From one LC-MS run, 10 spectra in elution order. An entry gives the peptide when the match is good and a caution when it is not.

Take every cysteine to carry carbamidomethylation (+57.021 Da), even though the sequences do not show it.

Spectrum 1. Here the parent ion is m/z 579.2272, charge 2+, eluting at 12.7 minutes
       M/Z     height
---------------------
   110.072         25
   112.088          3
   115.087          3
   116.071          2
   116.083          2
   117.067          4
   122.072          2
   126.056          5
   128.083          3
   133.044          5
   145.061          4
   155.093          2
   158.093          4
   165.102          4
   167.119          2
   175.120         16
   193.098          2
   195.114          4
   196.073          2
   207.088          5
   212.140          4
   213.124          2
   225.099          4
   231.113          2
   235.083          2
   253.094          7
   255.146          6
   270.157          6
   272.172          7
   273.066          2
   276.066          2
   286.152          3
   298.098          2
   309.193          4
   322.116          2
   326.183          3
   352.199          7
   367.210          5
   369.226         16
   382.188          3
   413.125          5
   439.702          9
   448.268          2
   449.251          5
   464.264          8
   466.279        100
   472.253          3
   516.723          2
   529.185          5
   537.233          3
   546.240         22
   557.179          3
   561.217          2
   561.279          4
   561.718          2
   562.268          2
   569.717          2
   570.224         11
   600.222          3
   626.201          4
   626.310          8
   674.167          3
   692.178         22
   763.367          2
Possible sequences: no reliable match
Observed mass: 1156.440 Da

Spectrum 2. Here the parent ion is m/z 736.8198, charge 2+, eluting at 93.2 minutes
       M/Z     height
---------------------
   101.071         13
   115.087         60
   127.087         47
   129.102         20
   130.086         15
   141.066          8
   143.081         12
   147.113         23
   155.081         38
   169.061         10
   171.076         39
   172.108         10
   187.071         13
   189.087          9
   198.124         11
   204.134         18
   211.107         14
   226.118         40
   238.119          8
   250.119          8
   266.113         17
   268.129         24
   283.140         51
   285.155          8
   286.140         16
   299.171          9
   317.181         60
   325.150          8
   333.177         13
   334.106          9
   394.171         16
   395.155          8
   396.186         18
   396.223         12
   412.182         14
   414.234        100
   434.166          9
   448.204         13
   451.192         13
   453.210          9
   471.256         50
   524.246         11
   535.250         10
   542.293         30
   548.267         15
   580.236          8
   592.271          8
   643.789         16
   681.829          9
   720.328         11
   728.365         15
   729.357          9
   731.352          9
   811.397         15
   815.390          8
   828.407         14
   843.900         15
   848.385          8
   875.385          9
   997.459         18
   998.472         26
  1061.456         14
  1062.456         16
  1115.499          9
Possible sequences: no reliable match
Observed mass: 1471.625 Da

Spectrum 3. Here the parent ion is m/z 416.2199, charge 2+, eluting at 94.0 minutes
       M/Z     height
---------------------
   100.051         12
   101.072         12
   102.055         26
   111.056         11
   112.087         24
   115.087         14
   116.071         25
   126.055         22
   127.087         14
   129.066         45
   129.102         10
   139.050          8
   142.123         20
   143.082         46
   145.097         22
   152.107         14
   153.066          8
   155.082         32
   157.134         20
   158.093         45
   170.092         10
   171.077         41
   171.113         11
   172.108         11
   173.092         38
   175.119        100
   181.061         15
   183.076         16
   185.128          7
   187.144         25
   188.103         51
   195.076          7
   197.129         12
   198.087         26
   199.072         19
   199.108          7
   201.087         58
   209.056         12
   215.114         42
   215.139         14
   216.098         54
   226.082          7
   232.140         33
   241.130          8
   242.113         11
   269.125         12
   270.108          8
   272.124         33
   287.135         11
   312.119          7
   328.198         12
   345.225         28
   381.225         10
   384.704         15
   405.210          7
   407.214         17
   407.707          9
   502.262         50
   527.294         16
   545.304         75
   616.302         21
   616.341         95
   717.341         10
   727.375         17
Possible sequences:
* NTAEAIGR	0.75
Observed mass: 830.425 Da
Annotated peaks: imm. E 102.055; imm. R-NH3 112.087; internal TA-CO 145.097; internal TA-H2O 155.082; internal AI-CO 157.134; y1-NH3 158.093; internal IG 171.113; internal TA 173.092; y1 175.119; internal AE-H2O 183.076; internal AI 185.128; a2 188.103; b2-H2O 198.087; b2-NH3 199.072; internal AE 201.087; y2-NH3 215.114; b2 216.098; y2 232.140; b3-H2O 269.125; b3-NH3 270.108; internal AEA 272.124; b3 287.135; y3-NH3 328.198; y3 345.225; precursor-H2O++ 407.214; precursor-NH3++ 407.707; y5-H2O 527.294; y5 545.304; y6 616.341

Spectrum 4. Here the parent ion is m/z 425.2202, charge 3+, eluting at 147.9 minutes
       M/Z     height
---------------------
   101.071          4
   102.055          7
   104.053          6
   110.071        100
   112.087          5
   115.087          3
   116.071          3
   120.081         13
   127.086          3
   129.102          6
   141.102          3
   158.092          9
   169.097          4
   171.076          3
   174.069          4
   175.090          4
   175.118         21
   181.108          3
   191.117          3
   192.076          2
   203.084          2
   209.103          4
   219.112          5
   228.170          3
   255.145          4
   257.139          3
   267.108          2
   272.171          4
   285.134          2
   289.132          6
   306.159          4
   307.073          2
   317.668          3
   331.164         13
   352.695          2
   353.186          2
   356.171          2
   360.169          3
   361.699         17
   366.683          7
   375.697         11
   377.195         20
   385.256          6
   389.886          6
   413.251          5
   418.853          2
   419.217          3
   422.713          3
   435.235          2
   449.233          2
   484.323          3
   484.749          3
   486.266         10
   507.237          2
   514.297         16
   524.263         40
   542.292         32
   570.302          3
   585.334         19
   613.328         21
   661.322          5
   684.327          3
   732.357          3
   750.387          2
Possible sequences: no confident match
Observed mass: 1272.639 Da

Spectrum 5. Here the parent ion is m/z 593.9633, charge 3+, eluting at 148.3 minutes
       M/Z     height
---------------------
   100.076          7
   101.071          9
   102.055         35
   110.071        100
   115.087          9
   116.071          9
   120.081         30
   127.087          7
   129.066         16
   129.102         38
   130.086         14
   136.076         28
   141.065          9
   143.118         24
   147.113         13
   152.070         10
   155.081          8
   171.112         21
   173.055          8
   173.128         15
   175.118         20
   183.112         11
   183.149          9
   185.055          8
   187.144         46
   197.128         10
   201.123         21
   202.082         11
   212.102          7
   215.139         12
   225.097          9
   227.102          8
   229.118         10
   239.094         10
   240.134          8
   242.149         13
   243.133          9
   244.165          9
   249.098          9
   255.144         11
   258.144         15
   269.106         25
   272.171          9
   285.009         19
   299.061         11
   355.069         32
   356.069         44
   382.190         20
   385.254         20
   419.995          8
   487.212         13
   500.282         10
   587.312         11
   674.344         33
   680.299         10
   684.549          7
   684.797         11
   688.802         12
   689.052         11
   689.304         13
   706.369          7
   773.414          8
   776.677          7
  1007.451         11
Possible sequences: no confident match
Observed mass: 1778.868 Da

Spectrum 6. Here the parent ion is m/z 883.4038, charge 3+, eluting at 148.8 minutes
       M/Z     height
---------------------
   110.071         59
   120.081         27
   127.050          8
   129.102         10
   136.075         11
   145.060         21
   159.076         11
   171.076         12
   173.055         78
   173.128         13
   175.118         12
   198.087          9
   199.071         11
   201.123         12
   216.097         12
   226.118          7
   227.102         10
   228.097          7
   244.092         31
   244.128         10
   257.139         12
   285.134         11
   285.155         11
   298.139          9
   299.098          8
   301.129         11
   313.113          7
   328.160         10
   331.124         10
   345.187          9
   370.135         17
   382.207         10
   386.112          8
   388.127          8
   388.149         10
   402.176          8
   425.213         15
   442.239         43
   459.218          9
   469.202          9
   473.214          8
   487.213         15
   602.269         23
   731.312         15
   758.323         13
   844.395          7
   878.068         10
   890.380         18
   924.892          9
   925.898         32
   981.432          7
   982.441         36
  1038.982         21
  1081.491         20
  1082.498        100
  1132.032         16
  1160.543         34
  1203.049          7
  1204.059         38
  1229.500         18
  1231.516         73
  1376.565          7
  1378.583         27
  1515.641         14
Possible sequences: not identified
Observed mass: 2647.190 Da

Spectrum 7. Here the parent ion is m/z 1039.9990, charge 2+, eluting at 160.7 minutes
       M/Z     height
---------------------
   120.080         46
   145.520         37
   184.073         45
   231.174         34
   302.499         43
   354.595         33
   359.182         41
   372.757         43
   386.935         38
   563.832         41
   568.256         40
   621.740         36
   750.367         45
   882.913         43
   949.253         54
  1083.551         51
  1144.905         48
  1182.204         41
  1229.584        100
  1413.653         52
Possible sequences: no reliable match
Observed mass: 2077.983 Da

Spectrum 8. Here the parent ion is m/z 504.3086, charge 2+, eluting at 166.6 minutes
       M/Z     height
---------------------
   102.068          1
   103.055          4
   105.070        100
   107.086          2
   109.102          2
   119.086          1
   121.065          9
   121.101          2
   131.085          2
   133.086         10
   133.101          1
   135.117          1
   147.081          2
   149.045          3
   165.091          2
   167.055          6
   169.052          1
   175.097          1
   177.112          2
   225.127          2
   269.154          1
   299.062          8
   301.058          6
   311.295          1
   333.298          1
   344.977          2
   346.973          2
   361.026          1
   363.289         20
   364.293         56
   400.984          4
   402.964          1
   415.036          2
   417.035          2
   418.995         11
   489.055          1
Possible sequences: unknown
Observed mass: 1006.603 Da

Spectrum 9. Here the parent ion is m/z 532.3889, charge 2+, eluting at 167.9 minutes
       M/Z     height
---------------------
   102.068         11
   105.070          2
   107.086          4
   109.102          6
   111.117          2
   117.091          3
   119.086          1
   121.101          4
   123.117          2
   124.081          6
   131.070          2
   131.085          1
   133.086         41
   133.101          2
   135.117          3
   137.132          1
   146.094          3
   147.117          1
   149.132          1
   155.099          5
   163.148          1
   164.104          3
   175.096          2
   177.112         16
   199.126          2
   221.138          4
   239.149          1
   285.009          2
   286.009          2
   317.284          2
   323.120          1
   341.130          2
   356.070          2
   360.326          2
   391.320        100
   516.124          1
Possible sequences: no confident match
Observed mass: 1062.763 Da

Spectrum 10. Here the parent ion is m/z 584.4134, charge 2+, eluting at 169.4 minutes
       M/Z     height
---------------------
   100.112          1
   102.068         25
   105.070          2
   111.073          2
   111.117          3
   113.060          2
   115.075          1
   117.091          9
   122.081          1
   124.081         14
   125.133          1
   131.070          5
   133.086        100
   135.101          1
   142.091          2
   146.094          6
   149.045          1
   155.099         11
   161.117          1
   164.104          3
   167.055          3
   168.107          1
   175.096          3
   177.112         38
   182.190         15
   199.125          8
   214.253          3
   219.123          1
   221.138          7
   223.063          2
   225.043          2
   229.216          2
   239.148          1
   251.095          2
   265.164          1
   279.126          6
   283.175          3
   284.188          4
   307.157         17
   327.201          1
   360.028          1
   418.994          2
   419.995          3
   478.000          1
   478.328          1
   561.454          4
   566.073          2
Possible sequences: no peptide assigned
Observed mass: 1166.812 Da

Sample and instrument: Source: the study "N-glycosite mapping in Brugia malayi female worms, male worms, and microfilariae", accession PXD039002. Source organism: Brugia malayi. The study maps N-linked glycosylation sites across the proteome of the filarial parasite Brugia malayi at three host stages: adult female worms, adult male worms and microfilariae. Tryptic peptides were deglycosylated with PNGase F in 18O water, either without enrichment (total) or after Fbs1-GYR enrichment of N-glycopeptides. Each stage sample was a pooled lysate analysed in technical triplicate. Conditions of this sample: material: whole worms; time: adult male; treatment: PNGase F deglycosylation in 18O water; extract: total tryptic peptides (no enrichment). Protease for the digest: trypsin. The peptides were measured on Q Exactive.